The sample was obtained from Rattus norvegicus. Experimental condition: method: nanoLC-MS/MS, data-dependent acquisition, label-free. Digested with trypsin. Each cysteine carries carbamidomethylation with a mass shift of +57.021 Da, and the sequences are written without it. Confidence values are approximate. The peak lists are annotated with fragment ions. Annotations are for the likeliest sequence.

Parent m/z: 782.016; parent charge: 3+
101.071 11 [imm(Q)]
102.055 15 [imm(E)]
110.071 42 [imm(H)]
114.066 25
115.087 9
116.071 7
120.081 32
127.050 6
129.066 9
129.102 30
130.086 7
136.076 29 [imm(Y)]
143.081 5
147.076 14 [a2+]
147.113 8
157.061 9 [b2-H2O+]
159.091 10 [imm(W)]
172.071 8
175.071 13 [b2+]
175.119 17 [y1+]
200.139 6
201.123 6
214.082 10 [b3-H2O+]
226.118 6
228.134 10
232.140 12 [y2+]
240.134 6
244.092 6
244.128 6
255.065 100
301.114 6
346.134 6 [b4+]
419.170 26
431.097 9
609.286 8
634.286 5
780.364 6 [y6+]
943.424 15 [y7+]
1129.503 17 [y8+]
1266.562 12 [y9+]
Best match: SSGNIENNYVHWYQQYEGR, 0.90
Chemical formula: C103H142N30O34; Calculated monoisotopic mass: 2343.0305 Da; Explained intensity: 41%; Bond coverage: 8 of 18; From protein: Ig-like domain-containing protein (AC109901.2, D3ZE07); Protein positions: 25-43; Taxon: Rattus norvegicus; Precursor neutral mass: 2343.026 Da; Order not shown by the fragments: G3-N4, I5-V10, Q14-E17